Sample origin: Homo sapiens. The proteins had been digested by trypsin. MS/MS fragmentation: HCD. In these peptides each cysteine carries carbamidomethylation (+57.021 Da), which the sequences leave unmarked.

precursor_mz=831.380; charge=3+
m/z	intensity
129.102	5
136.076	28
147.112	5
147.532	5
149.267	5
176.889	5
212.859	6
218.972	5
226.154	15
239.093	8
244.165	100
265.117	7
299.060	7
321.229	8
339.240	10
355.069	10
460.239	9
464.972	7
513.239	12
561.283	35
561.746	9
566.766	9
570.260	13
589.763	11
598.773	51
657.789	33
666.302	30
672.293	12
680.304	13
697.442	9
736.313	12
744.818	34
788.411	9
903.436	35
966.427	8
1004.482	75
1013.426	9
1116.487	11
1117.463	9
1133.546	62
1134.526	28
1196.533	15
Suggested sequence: KPLHADM[Oxidation]DTNGYETDNLTTDPK
Probability: 98%
Formula: C104H162N28O41S | Protein's organism: Homo sapiens | Observed mass: 2491.118 Da
Fragment ions: y1-H2O 129.102, immonium Y 136.076, y1 147.112, b2 226.154, y2 244.165, b3-H2O 321.229, b3 339.240, y4 460.239, b9++ 513.239, y5 561.283, b10-NH3++ 561.746, b10++ 570.260, b11-H2O++ 589.763, b11++ 598.773, b12++ 680.304, b13-NH3++ 736.313, b13++ 744.818, y7 788.411, y8 903.436, b17++ 966.427, y9 1004.482, y10-NH3 1116.487, y10 1133.546, b11 1196.533